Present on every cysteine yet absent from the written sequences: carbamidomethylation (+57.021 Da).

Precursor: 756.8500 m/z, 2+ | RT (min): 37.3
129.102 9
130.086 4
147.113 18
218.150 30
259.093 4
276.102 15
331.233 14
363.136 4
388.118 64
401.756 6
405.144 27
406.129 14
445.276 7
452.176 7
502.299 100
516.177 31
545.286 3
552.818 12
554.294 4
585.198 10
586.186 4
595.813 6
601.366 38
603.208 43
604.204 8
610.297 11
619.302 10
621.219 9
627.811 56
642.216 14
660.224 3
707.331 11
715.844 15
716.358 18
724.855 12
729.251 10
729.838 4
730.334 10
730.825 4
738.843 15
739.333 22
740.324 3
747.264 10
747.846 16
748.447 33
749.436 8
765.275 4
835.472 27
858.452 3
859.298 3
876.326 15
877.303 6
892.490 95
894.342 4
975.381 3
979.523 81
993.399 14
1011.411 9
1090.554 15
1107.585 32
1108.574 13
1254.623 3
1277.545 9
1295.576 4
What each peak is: 502.30: y5 | 892.49: y9 | 979.52: y10 | 388.12: b3-H2O | 627.81: y12²⁺ | 603.21: b5-H2O | 601.37: y6 | 1107.59: y11 | 516.18: b4-H2O | 218.15: y2 | 405.14: int(EM(+15.99)Q) | 835.47: y8 | 147.11: y1 | 747.85: precursor-H2O²⁺ | 1090.55: y11-NH3 | 276.10: int(M(+15.99)Q) | 331.23: y3 | 993.40: b9-H2O | 406.13: b3 | 724.86: precursor-CH4SO²⁺ | 619.30: y12-NH3²⁺ | 747.26: b7-H2O | 129.10: y1-H2O | 1011.41: b9 | 1277.55: b12-H2O | 621.22: b5 | 445.28: y4 | 595.81: y12-CH4SO²⁺ | 765.28: b7 | 259.09: b2 | 130.09: y1-NH3 | 554.29: y11²⁺ | 363.14: int(M(+15.99)QS) | 660.22: b6-H2O | 1254.62: y12 | 545.29: y11-H2O²⁺
Top hit: EEM(+15.99)QSGSFVGNLAK - 99%
Chemical formula: C63H101N17O24S
Calculated mass: 1511.6926 Da
Precursor mass error: -4.7 ppm
Explained intensity: 75%
Bonds covered: 12 of 13
Protein: Protocadherin beta-11 (PCDHB11, Q9Y5F2)
Species: Homo sapiens
Residues whose order the peaks leave open: none

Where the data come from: This one is from Homo sapiens. The data were collected using HCD fragmentation.